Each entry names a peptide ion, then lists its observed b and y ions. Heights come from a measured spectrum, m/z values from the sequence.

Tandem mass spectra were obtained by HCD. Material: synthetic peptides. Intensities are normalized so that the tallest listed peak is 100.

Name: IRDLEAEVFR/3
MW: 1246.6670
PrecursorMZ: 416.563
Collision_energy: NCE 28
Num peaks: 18
175.119 28 y1
193.113 5 b3²⁺
211.132 5 y3²⁺
270.192 5 b2
311.171 5 y5²⁺
314.177 7 b5²⁺
322.187 57 y2
349.695 4 b6²⁺
385.219 32 b3
421.256 100 y3
498.303 52 b4
550.298 69 y4
567.799 4 y9²⁺
621.336 63 y5
627.346 85 b5
698.383 39 b6
750.378 3 y6
827.426 23 b7

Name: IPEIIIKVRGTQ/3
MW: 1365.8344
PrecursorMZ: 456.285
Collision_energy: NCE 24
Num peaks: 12
147.076 1 y1
211.144 2 b2
340.187 4 b3
453.271 3 b4
457.793 1 y8²⁺
514.335 6 y9²⁺
560.315 2 y5
566.355 2 b5
578.856 11 y10²⁺
627.382 100 y11²⁺
688.410 2 y6
801.494 2 y7

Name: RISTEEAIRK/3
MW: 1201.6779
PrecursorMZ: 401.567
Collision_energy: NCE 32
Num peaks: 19
147.113 18 y1
208.653 5 y3²⁺
244.171 17 y4²⁺
270.192 32 b2
303.214 23 y2
308.692 2 y5²⁺
357.224 38 b3
416.298 48 y3
423.738 2 y7²⁺
458.272 79 b4
487.335 100 y4
528.793 3 b9²⁺
587.315 87 b5
616.378 79 y5
716.357 26 b6
745.420 18 y6
787.394 5 b7
846.468 2 y7
933.500 1 y8

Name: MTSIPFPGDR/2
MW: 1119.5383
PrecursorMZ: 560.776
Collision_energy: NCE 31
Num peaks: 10
175.119 7 y1
233.095 13 b2
320.127 7 b3
344.674 7 y6²⁺
444.220 12 y4
591.289 3 y5
688.341 100 y6
801.425 3 y7
888.457 13 y8
989.505 3 y9